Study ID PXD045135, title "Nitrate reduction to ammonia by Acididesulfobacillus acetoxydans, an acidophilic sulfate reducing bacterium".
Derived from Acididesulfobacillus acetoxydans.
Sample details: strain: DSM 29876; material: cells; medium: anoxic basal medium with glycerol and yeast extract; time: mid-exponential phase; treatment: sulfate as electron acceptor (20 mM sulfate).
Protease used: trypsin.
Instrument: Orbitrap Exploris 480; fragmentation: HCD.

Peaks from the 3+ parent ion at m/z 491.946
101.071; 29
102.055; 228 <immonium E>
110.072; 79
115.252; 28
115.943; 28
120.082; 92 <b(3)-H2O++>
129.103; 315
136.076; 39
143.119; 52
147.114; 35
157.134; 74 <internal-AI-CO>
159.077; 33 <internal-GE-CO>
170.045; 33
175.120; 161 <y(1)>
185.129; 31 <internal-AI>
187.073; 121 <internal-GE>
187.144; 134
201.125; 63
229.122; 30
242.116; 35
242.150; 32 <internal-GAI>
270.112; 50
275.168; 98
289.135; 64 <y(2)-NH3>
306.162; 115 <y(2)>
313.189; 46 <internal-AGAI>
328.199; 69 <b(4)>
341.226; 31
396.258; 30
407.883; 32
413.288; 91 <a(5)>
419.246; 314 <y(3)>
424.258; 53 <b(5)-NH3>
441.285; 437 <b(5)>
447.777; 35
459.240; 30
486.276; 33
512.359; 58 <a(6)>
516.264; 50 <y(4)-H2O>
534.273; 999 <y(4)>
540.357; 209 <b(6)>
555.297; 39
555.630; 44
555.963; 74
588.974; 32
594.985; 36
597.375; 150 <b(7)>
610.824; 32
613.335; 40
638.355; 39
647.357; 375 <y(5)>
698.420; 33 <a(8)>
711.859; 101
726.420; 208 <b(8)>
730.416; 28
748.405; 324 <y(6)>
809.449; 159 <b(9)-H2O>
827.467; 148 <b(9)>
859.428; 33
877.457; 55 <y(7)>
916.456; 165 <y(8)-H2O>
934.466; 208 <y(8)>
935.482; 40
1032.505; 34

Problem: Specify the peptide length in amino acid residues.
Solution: A total of 14 residues.

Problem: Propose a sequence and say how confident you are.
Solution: KAGAIVGETLDLMR (confidence 99%)